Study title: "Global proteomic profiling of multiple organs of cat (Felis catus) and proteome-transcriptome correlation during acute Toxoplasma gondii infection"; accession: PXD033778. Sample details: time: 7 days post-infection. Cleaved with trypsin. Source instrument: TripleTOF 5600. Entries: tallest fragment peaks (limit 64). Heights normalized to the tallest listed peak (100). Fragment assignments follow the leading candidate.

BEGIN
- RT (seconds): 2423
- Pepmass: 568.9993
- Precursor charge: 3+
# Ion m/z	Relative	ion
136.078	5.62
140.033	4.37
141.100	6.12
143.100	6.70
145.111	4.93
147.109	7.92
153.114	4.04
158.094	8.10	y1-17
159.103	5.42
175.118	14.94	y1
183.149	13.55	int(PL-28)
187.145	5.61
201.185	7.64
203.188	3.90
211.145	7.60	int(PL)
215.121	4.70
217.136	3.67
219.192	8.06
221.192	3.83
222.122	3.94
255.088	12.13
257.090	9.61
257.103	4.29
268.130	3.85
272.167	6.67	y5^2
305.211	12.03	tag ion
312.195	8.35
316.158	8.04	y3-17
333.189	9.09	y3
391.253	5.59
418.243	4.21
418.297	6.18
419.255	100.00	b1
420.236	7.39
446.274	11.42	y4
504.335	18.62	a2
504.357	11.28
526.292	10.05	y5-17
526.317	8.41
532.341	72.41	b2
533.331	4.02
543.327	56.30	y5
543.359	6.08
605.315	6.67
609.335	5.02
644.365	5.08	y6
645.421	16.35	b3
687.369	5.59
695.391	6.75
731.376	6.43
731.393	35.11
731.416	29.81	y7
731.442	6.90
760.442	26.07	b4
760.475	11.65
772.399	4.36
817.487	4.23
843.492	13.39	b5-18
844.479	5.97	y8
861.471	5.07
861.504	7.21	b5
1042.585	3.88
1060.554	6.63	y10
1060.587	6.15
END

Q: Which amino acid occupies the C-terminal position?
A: Arginine [R].

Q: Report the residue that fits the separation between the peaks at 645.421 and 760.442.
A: Here the gap is 115.021, a match for aspartate (D) with its residue mass of 115.027.

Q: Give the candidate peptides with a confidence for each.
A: [iTRAQ8plex]-NLIDTLSTPLTGR
Posterior probability: 99%
Other possibilities: none in contention

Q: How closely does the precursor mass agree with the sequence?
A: The theoretical m/z is 568.9981, which gives an error of +2.1 ppm.

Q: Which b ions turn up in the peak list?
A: b1, b2, b3, b4 and b5.

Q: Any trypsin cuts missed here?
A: There are none.

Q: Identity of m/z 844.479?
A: The annotation at m/z 844.479 is y8, which stands for the last 8 residues (LSTPLTGR), charge 1+.